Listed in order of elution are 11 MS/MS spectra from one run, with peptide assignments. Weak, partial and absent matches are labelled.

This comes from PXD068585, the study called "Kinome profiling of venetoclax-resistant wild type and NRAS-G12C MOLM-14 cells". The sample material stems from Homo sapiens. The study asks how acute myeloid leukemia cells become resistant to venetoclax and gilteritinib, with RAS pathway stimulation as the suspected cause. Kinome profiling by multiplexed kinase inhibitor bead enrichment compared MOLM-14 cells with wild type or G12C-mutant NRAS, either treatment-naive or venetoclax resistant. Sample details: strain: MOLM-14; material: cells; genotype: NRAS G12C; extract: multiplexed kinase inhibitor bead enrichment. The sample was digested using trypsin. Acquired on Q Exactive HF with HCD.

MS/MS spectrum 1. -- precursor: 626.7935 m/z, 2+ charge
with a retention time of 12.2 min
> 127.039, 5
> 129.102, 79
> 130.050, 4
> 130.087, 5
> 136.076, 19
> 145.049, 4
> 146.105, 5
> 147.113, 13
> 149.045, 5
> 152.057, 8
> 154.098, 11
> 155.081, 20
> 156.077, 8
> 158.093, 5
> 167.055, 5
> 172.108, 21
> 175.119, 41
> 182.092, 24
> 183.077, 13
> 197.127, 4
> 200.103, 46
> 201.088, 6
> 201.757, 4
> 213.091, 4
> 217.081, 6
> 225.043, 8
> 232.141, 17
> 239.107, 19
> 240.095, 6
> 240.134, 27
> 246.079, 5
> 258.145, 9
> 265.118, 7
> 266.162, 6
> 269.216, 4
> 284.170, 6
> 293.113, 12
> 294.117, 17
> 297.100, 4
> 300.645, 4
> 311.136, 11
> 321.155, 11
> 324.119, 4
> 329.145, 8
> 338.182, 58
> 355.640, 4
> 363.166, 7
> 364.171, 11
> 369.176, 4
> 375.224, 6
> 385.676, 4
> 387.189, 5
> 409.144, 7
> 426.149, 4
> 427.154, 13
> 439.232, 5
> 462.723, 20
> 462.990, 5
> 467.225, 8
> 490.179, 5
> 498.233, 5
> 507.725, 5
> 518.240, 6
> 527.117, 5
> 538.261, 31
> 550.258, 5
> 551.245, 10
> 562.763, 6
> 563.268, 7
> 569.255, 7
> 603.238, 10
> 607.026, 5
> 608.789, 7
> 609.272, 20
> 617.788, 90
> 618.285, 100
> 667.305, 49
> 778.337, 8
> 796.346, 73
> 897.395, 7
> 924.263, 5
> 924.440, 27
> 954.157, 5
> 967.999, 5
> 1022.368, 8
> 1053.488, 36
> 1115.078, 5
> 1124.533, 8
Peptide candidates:
  QAEKEEAEYR - 99%
Modifications: none
Share of listed intensity explained: 64%
Precursor neutral mass: 1251.572 Da
Order taken from the database: none
Peaks accounted for: 136.076 = imm. Y, 158.093 = y1-NH3, 172.108 = a2, 175.119 = y1, 182.092 = b2-H2O, 183.077 = b2-NH3, 200.103 = b2, 201.088 = internal AE, 240.134 = internal EK-H2O, 258.145 = internal EK, 265.118 = internal EY-CO, 293.113 = internal EY, 311.136 = b3-H2O, 321.155 = y2-NH3, 329.145 = b3, 338.182 = y2, 369.176 = internal EKE-H2O, 387.189 = internal EKE, 439.232 = b4-H2O, 462.723 = y7^2, 467.225 = y3, 518.240 = y8-H2O^2, 538.261 = y4, 562.763 = y9^2, 563.268 = y9^2 iso1, 569.255 = b5-NH3, 617.788 = prec-H2O^2, 618.285 = prec-NH3^2, 667.305 = y5, 778.337 = y6-H2O, 796.346 = y6, 897.395 = b8-H2O, 924.440 = y7, 1053.488 = y8

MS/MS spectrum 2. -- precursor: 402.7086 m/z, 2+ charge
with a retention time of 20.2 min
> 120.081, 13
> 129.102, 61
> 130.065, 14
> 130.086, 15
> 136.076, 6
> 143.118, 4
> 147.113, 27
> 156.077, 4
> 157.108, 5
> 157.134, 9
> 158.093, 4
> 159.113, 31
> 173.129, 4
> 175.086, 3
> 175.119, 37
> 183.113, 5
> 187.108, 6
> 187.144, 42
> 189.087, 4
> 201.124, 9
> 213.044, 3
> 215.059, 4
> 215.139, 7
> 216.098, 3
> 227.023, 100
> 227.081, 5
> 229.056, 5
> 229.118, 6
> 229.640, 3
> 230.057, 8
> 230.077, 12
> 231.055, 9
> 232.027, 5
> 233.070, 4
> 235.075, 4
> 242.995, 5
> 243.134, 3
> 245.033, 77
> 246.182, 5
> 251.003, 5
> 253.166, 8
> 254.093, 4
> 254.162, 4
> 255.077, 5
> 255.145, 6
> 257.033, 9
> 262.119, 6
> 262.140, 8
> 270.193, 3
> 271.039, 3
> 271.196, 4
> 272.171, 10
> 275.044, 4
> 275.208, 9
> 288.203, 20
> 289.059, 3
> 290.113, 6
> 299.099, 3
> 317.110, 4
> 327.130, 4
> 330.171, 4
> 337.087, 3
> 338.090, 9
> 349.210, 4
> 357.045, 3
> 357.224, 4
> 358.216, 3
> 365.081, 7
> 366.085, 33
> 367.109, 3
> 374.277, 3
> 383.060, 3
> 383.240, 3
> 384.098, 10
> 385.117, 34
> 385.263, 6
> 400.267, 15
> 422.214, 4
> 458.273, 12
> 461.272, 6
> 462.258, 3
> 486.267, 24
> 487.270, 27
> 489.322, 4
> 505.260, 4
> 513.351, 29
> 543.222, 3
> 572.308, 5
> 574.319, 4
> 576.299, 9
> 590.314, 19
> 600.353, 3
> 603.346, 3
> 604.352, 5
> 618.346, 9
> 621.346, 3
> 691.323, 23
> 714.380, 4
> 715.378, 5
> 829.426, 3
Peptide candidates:
  LDNSIDK - 65%
  IDNSLDK - 25%
Precursor neutral mass: 803.403 Da
Peaks accounted for under the best match: 129.102 = y1-H2O, 130.086 = y1-NH3, 147.113 = y1, 201.124 = a2, 229.118 = b2, 262.140 = y2, 462.258 = y4, 576.299 = y5, 691.323 = y6
Likely co-fragmented peptide: LRSEIDNVKK (3+, m/z 401.23): 270.193 = b2, 275.208 = y2, 357.224 = b3, 374.277 = y3, 486.267 = b4, 603.346 = y5, 714.380 = b6

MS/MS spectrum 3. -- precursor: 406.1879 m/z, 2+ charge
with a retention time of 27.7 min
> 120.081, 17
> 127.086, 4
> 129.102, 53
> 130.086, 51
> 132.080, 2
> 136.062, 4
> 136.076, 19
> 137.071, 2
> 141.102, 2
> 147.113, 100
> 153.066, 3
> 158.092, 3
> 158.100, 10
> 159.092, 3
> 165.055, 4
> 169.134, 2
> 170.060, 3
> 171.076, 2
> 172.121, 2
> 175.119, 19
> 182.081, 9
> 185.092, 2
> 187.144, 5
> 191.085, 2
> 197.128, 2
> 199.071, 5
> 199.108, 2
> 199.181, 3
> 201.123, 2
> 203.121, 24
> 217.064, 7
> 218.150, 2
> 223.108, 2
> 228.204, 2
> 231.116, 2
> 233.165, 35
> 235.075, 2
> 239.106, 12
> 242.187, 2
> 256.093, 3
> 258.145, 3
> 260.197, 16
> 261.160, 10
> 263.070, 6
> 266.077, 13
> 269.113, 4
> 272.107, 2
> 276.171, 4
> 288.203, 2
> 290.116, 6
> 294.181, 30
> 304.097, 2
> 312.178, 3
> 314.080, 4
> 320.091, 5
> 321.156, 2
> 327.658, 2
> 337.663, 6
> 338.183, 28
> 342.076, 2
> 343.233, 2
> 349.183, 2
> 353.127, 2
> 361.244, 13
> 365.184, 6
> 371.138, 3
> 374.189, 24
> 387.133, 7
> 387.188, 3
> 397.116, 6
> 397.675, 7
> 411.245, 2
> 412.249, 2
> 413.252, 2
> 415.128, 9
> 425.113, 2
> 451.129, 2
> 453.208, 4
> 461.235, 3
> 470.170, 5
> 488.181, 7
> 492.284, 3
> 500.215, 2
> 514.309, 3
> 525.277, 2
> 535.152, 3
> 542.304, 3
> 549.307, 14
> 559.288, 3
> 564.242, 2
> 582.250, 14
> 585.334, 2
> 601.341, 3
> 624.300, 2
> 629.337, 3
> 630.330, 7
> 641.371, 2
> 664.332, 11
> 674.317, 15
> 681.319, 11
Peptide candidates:
  M[+15.9949]DGMTIK - 99%
Modifications: oxidation on M1
Share of listed intensity explained: 43%
Precursor neutral mass: 810.361 Da
Order taken from the database: none
Peaks accounted for: 129.102 = y1-H2O, 130.086 = y1-NH3, 147.113 = y1, 199.071 = b2-CH4SO, 235.075 = a2, 242.187 = y2-H2O, 256.093 = b3-CH4SO, 260.197 = y2, 263.070 = b2, 272.107 = internal GMT-H2O, 290.116 = internal GMT, 304.097 = internal DGM, 320.091 = b3, 343.233 = y3-H2O, 361.244 = y3, 374.189 = prec-CH4SO^2, 387.133 = b4-CH4SO, 397.675 = prec-NH3^2, 451.129 = b4, 488.181 = b5-CH4SO, 492.284 = y4, 549.307 = y5, 664.332 = y6

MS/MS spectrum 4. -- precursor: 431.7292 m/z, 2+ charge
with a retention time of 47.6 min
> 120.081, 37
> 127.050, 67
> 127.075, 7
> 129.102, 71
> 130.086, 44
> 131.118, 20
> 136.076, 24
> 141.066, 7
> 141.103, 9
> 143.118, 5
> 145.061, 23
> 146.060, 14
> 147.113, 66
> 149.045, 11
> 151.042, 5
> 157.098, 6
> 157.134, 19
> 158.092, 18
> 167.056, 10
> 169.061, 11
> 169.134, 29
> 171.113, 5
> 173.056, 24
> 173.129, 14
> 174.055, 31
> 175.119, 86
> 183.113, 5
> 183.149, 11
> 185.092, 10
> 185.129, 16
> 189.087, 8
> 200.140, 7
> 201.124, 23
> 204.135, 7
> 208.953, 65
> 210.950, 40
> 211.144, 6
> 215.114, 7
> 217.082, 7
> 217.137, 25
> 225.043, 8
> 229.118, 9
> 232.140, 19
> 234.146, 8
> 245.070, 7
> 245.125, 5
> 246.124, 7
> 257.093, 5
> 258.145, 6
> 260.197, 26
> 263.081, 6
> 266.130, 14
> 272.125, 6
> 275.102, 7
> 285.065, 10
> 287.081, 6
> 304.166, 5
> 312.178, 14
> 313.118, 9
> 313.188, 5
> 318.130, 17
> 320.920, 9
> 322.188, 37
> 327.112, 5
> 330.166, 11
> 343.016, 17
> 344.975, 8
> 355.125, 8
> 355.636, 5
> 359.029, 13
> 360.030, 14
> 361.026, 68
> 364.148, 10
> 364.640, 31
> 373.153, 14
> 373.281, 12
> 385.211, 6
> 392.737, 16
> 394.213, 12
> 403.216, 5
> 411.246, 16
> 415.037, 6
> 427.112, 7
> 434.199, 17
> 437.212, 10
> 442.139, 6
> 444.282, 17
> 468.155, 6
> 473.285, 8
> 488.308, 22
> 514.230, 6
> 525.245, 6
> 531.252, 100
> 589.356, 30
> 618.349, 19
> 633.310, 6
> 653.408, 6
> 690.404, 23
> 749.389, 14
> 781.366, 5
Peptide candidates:
  GDTTDLLK - 99%
Modifications: none
Share of listed intensity explained: 21%
Precursor neutral mass: 861.444 Da
Order taken from the database: none
Peaks accounted for: 129.102 = y1-H2O, 130.086 = y1-NH3, 145.061 = a2, 147.113 = y1, 173.056 = b2, 260.197 = y2, 373.281 = y3, 394.213 = y7-H2O^2, 403.216 = y7^2, 488.308 = y4, 589.356 = y5, 690.404 = y6

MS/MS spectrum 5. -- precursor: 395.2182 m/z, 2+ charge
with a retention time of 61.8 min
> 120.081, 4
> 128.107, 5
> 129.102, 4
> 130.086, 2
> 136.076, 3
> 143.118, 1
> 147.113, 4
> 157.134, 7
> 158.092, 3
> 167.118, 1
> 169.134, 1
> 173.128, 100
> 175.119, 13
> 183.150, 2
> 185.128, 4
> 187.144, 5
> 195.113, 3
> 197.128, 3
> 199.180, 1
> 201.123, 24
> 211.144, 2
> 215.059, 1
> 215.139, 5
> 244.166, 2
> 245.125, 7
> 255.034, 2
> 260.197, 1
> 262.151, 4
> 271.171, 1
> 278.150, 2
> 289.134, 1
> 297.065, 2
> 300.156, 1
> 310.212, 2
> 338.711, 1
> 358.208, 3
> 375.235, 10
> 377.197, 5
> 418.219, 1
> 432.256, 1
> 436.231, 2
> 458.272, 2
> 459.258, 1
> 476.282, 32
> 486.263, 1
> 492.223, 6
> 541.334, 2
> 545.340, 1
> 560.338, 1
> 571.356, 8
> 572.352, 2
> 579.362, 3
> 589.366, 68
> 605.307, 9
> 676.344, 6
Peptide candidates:
  LALDAMR - 90%
Modifications: none
Share of listed intensity explained: 14%
Precursor neutral mass: 788.422 Da
Order taken from the database: A5-M6
Peaks accounted for: 157.134 = a2, 158.092 = y1-NH3, 167.118 = b2-H2O, 175.119 = y1, 185.128 = b2, 289.134 = y2-NH3, 377.197 = y3, 492.223 = y4, 605.307 = y5, 676.344 = y6

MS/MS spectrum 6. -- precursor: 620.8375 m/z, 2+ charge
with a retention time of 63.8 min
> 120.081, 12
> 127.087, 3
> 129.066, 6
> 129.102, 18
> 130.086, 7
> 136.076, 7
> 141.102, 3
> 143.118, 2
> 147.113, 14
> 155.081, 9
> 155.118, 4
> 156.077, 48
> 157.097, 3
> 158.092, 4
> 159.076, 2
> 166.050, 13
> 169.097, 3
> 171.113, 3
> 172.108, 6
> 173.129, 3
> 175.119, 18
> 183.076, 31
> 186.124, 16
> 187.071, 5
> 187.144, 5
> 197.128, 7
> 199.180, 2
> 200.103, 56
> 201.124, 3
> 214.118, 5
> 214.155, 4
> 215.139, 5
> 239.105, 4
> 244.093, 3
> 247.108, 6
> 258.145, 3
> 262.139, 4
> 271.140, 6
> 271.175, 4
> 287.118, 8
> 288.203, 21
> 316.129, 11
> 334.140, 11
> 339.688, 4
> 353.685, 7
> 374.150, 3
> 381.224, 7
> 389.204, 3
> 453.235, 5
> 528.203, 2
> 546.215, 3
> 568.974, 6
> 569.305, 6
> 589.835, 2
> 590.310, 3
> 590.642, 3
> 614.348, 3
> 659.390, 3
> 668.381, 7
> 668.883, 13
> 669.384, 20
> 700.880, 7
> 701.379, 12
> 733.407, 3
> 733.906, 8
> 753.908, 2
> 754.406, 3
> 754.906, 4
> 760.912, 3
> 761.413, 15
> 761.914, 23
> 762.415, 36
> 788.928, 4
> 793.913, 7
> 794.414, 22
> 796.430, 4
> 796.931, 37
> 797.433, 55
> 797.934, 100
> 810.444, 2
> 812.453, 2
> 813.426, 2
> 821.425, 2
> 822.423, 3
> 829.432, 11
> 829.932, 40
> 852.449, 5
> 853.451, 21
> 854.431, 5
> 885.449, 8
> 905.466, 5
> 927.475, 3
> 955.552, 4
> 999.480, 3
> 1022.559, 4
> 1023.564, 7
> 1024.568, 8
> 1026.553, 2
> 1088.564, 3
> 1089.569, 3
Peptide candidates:
  LTVNGFVEPHK - 90%
Modifications: none
Share of listed intensity explained: 8%
Precursor neutral mass: 1239.660 Da
Order taken from the database: L1-T2, G5-E8, P9-H10
Peaks accounted for: 120.081 = imm. F, 129.102 = y1-H2O, 130.086 = y1-NH3, 147.113 = y1, 187.144 = a2, 197.128 = b2-H2O, 215.139 = b2, 381.224 = y3, 813.426 = y7, 927.475 = y8

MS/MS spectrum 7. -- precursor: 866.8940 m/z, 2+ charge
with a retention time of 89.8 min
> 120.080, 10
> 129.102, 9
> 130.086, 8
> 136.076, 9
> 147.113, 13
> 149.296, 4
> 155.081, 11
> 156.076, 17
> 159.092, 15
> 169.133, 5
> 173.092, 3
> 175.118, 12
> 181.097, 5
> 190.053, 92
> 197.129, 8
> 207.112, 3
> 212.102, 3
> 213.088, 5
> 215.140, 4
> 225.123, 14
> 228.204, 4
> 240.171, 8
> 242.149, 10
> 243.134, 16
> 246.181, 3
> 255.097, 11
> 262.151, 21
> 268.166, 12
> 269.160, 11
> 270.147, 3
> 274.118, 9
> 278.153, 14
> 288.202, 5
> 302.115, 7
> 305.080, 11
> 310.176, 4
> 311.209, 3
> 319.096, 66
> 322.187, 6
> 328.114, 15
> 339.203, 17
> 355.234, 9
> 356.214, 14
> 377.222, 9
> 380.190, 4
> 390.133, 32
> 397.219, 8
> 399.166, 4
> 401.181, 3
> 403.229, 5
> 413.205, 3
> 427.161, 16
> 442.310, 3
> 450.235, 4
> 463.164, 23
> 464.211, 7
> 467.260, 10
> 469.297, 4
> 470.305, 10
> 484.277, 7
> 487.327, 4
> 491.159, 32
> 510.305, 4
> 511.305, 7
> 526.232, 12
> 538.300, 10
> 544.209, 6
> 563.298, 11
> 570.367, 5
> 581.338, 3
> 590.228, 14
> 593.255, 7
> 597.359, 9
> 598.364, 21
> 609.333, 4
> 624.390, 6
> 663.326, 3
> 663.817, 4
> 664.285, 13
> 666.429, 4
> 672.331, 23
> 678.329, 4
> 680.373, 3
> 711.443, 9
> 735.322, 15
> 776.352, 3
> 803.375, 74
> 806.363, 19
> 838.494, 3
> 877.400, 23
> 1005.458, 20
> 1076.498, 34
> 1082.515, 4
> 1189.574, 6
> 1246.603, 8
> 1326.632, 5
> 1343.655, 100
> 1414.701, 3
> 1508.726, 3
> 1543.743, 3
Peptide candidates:
  [+42.0106]-M[+15.9949]EAPGLAQAAAAESDSR - 99%
Modifications: acetylation on the N-terminus and oxidation on M1
Share of listed intensity explained: 49%
Precursor neutral mass: 1731.773 Da
Order taken from the database: S14-D15
Peaks accounted for: 155.081 = internal PG, 175.118 = y1, 190.053 = b1, 242.149 = internal GLA, 255.097 = b2-CH4SO, 262.151 = y2, 268.166 = internal PGL, 319.096 = b2, 339.203 = internal APGL, 390.133 = b3, 464.211 = y4, 467.260 = internal PGLAQ, 538.300 = internal PGLAQA, 544.209 = b5, 593.255 = y5, 663.326 = y14-H2O^2, 663.817 = y14-NH3^2, 664.285 = y6, 672.331 = y14^2, 735.322 = y7, 806.363 = y8, 877.400 = y9, 1005.458 = y10, 1076.498 = y11, 1189.574 = y12, 1246.603 = y13, 1326.632 = y14-NH3, 1343.655 = y14, 1414.701 = y15, 1543.743 = y16

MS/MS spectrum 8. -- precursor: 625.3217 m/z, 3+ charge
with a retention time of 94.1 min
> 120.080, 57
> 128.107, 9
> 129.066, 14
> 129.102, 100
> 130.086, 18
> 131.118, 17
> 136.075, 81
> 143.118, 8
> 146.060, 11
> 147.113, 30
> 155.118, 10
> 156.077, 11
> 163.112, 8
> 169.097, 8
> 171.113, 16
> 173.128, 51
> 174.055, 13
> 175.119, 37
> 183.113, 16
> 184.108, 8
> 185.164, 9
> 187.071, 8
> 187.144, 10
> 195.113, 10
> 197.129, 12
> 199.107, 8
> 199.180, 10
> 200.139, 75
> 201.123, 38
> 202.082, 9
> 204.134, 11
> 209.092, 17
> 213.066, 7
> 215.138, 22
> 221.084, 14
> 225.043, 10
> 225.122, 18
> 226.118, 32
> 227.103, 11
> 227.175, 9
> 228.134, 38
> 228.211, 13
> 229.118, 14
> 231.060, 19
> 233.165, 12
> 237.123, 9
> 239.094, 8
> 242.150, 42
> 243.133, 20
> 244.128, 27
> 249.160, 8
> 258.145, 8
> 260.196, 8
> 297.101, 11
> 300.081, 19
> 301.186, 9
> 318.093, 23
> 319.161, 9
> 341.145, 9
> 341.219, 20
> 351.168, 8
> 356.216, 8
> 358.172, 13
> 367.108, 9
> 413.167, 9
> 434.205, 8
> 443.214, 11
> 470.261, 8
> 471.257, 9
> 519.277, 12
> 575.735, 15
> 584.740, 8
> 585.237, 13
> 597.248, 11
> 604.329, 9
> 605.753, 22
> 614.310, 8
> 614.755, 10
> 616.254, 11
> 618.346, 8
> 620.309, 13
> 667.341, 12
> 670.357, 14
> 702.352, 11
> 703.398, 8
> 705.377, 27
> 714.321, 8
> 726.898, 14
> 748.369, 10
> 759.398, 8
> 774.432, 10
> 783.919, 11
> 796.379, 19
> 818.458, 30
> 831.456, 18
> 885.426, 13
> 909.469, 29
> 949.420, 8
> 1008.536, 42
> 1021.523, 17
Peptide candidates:
  DKNIIELVHQVSM[+15.9949]GM[+15.9949]K - 90%
Modifications: oxidation on M13 and oxidation on M15
Share of listed intensity explained: 20%
Precursor neutral mass: 1872.943 Da
Order taken from the database: D1-K2, I5-V8, H9-V11, S12-M13, G14-M15
Peaks accounted for: 129.102 = y1-H2O, 130.086 = y1-NH3, 147.113 = y1, 226.118 = b2-H2O, 227.103 = b2-NH3, 244.128 = b2, 341.145 = b3-NH3, 351.168 = y3, 358.172 = b3, 434.205 = y4-CH4SO, 471.257 = b4, 585.237 = y5, 620.309 = y6-CH4SO, 670.357 = y12-CH4SO^2, 702.352 = y12^2, 748.369 = y7-CH4SO, 885.426 = y8-CH4SO, 949.420 = y8

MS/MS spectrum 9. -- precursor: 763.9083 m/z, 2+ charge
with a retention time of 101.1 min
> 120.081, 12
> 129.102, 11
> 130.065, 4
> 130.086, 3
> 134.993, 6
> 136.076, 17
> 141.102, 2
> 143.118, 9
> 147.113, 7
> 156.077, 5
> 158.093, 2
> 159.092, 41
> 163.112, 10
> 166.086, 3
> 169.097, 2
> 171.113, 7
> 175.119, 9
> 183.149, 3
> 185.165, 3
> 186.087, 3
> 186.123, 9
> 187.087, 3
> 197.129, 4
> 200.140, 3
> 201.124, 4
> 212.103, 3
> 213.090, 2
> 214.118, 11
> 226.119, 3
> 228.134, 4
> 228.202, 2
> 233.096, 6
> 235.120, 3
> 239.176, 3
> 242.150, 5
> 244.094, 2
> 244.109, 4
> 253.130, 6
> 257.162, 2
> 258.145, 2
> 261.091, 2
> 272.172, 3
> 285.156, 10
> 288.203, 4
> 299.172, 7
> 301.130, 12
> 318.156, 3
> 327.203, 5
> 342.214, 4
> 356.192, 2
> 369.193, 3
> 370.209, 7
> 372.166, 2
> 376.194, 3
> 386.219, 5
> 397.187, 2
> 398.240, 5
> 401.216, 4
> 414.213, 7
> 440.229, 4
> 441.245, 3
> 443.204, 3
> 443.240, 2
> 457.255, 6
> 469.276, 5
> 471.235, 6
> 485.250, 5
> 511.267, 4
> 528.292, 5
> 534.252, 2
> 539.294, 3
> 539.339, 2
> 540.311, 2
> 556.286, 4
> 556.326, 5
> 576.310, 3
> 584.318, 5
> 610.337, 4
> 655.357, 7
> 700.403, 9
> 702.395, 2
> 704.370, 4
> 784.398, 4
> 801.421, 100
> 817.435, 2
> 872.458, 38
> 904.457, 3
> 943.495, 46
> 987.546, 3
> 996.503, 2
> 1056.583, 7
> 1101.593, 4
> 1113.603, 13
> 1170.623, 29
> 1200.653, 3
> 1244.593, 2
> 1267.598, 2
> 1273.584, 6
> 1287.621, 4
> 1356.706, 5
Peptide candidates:
  AVWGGLAAPGASLGSGR - 99%
Modifications: none
Share of listed intensity explained: 58%
Precursor neutral mass: 1525.802 Da
Order taken from the database: A1-V2, G10-A11, S12-L13, G14-G16
Peaks accounted for: 141.102 = internal AP-CO, 143.118 = a2, 158.093 = y1-NH3, 159.092 = imm. W, 169.097 = internal AP, 171.113 = b2, 175.119 = y1, 201.124 = internal SL, 226.119 = internal APG, 228.134 = internal GGL, 242.150 = internal GLA, 244.109 = internal WG, 258.145 = internal SLG, 299.172 = internal GGLA, 301.130 = internal WGG, 376.194 = y4, 386.219 = a4, 401.216 = y9^2, 414.213 = b4, 443.240 = a5, 471.235 = b5, 556.326 = a6, 576.310 = y6, 584.318 = b6, 655.357 = b7, 704.370 = y8, 784.398 = y9-NH3, 801.421 = y9, 872.458 = y10, 943.495 = y11, 1056.583 = y12, 1113.603 = y13, 1170.623 = y14, 1356.706 = y15

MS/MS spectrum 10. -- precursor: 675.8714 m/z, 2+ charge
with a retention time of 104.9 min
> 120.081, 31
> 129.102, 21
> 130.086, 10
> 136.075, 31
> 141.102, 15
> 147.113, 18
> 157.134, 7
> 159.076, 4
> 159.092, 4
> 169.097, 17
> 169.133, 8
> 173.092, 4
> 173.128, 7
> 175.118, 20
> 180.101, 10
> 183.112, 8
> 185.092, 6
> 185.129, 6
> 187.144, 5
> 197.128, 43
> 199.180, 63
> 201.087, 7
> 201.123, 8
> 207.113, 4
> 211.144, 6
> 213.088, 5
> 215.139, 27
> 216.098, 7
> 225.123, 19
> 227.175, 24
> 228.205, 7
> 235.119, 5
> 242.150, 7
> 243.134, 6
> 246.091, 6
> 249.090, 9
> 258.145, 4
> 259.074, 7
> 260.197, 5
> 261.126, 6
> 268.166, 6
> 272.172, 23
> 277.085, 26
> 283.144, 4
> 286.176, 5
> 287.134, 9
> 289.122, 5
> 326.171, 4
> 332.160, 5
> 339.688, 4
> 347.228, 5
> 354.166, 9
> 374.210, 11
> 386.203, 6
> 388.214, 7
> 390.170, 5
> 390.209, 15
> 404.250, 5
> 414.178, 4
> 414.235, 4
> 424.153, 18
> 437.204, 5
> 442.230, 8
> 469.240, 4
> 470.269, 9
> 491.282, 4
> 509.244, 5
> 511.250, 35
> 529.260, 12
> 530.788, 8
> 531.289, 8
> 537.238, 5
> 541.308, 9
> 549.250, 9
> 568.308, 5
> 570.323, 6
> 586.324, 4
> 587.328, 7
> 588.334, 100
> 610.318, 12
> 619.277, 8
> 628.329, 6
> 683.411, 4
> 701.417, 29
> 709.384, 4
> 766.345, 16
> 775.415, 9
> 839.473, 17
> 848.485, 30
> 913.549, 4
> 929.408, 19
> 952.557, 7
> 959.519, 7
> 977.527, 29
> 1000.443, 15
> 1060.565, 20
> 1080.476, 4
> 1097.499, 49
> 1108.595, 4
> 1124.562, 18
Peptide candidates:
  LIM[+15.9949]EFLPSGSLK - 99%
Modifications: oxidation on M3
Share of listed intensity explained: 40%
Precursor neutral mass: 1349.728 Da
Order taken from the database: none
Peaks accounted for: 120.081 = imm. F, 129.102 = y1-H2O, 130.086 = y1-NH3, 147.113 = y1, 199.180 = a2, 227.175 = b2, 258.145 = internal GSL, 260.197 = y2, 347.228 = y3, 374.210 = b3, 390.170 = internal IM[+15.9949]E, 404.250 = y4, 424.153 = internal M[+15.9949]EF, 442.230 = internal PSGSL, 491.282 = y5, 537.238 = internal IM[+15.9949]EF, 570.323 = y6-H2O, 586.324 = b5-CH4SO, 588.334 = y6, 610.318 = y11-H2O^2, 683.411 = y7-H2O, 701.417 = y7, 848.485 = y8, 959.519 = y9-H2O, 977.527 = y9, 1060.565 = y10-CH4SO, 1124.562 = y10

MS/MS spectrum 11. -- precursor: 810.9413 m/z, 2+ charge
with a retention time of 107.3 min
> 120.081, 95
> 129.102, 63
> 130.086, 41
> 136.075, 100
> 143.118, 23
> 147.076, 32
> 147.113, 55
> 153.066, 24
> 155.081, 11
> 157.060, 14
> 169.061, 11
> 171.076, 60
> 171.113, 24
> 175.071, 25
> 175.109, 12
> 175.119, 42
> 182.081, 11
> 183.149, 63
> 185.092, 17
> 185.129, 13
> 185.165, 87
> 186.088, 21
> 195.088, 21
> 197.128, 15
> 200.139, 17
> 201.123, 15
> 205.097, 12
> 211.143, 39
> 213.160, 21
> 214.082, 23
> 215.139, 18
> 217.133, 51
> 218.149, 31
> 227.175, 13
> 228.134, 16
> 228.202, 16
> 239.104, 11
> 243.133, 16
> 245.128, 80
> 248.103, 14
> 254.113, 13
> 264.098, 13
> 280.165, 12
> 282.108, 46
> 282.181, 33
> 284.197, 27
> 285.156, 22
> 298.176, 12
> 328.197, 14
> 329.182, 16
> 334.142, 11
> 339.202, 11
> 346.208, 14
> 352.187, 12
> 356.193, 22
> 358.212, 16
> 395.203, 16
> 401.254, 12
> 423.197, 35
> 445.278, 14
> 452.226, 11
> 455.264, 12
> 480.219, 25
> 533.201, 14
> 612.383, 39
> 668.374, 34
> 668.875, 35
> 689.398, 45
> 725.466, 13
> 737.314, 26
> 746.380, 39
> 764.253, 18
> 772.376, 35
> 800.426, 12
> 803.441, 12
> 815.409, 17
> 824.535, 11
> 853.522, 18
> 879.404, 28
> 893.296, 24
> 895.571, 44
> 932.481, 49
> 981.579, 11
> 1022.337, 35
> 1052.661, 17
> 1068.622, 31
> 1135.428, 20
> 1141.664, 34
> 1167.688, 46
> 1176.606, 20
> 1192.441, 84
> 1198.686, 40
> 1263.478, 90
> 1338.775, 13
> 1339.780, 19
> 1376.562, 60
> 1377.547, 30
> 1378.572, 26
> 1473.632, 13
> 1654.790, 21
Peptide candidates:
  DGIHGPLLEPFVQAK - 99%
Modifications: none
Share of listed intensity explained: 26%
Precursor neutral mass: 1619.868 Da
Order taken from the database: D1-I3, P6-L8, P10-F11
Peaks accounted for: 120.081 = imm. F, 129.102 = y1-H2O, 130.086 = y1-NH3, 147.113 = y1, 200.139 = y2-H2O, 201.123 = y2-NH3, 218.149 = y2, 328.197 = y3-H2O, 329.182 = y3-NH3, 346.208 = y3, 395.203 = a4, 423.197 = b4, 445.278 = y4, 452.226 = a5, 480.219 = b5, 668.374 = y12^2, 668.875 = y12^2 iso1, 689.398 = y6, 800.426 = y7-H2O, 803.441 = b8, 932.481 = b9, 1141.664 = y10, 1176.606 = b11, 1198.686 = y11